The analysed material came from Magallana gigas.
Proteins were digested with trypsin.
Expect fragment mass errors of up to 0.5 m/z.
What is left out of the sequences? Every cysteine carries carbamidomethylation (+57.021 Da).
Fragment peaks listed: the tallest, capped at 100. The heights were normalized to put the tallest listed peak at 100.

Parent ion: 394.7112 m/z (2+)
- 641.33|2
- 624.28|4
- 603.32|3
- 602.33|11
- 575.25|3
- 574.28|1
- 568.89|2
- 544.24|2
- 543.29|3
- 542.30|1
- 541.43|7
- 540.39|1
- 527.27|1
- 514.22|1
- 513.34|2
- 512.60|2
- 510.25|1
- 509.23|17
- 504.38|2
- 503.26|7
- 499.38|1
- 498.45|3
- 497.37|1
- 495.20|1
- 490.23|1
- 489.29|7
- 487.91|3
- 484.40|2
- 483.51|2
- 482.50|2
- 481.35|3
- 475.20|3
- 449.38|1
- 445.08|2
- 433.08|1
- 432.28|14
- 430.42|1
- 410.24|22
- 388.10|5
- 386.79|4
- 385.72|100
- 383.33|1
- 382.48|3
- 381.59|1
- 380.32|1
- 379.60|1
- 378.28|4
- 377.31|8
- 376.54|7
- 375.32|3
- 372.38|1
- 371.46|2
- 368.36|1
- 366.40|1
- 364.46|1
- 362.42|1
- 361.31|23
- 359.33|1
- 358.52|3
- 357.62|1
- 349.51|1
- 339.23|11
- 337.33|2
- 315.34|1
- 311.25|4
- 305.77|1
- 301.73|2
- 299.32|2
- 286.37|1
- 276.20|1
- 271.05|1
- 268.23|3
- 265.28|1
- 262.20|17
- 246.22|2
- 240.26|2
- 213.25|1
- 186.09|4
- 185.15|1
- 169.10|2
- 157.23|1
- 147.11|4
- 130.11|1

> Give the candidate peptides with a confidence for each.
- EGVAAVDK, probability 0.99

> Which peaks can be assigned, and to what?
y1 = 147.11 | y2 = 262.20 | y3 = 361.31 | y4 = 432.28 | y5 = 503.26 | y6 = 602.33 | y6 2+ = 301.73 | y7-H2O = 641.33 | b3-H2O = 268.23 | b4-H2O = 339.23 | b5-H2O = 410.24 | b6-H2O = 509.23 | b7-H2O = 624.28 | parent-H2O 2+ = 385.72 | y3 M+1 = 362.42 | y5 M+1 = 504.38 | b6-H2O M+1 = 510.25 | y6 M+1 = 603.32

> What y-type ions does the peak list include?
y1, y2, y3, y4, y5 and y6.